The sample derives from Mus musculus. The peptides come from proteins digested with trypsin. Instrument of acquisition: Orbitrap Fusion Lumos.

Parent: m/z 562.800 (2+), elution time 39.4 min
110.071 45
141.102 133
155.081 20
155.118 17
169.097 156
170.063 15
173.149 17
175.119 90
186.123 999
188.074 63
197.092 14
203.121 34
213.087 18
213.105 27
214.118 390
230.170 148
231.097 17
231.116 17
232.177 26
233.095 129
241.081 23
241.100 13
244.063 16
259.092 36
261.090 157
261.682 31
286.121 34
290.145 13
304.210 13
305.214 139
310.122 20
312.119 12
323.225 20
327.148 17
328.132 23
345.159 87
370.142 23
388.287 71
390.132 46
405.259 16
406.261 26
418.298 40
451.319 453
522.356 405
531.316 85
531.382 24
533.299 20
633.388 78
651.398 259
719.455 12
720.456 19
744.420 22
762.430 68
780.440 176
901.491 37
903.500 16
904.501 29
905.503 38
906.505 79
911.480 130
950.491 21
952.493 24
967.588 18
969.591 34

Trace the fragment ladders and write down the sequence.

The neutral mass of the precursor (m/z 562.800, 2+) is 1123.585 Da.

y series, reading in from the C-terminus, initial value water plus a proton (19.018):
y1 451.319: +432.301 = K(+304.21)
y2 522.356: +71.037 = A
y3 651.398: +129.042 = E
y4 780.440: +129.042 = E
y5 911.480: +131.040 = M
Subtract the last y ion from the whole peptide (MH+): 213.11 = perhaps G + R, or N + V (order unknown)

b-ion series, N-terminus onward, starting at 1.007 (a proton):
b2 214.118: +213.111 = perhaps G + R, or N + V (order unknown)
b3 345.159: +131.041 = M

Putting the steps together: <213.111>MEEAK(+304.21). This is not a full sequence.

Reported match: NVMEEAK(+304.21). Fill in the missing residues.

NV accounts for the 213.111 gap (calc. 213.111).
Whole peptide: calculated 1123.587 Da, measured 1123.585.

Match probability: 99%
Peaks accounted for: 451.32 [y(1)], 522.36 [y(2)], 651.40 [y(3)], 780.44 [y(4)], 911.48 [y(5)], 214.12 [b(2)], 345.16 [b(3)], 633.39 [y(3)-H2O], 762.43 [y(4)-H2O], 197.09 [b(2)-NH3], 327.15 [b(3)-H2O], 328.13 [b(3)-NH3], 186.12 [a(2)], 203.12 [VM-CO internal], 231.10 [EE-CO internal], 231.12 [VM internal], 233.10 [ME-CO internal], 241.08 [EE-H2O internal], 259.09 [EE internal], 261.09 [ME internal], 390.13 [MEE internal], 305.21 [intact tag]